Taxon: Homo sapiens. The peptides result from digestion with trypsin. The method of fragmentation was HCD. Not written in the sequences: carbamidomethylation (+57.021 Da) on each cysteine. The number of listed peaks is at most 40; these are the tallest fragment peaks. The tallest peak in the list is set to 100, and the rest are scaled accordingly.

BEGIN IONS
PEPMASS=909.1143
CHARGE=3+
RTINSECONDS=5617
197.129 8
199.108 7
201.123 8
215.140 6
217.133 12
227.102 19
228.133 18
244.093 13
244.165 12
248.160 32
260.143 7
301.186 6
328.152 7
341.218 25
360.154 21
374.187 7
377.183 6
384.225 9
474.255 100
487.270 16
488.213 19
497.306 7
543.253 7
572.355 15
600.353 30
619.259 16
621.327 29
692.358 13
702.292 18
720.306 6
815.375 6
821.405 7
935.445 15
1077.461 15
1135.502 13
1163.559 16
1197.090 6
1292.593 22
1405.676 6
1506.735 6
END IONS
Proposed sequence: MKNLIPFDQMTIEDLNEAFPETK at M+1 - highly likely
Monoisotopic mass: 2723.3186 Da; Protein's organism: Homo sapiens; Neutral mass: 2724.321 Da (M+1 peak)
Explained peaks: {"int TI-H2O": 197.129, "int PE-CO": 199.108, "int TI": 215.140, "int PE": 227.102, "int NL": 228.133, "int DQ": 244.093, "y2": 248.160, "b2": 260.143, "int PET": 328.152, "int NLI": 341.218, "int PFD": 360.154, "b3": 374.187, "y4": 474.255, "b4": 487.270, "int PFDQ": 488.213, "a5": 572.355, "b5": 600.353, "int PFDQM": 619.259, "y5": 621.327, "y6": 692.358, "int PFDQMT": 720.306, "y7": 821.405, "y8": 935.445, "y10": 1163.559, "y11": 1292.593, "y12": 1405.676, "y13": 1506.735}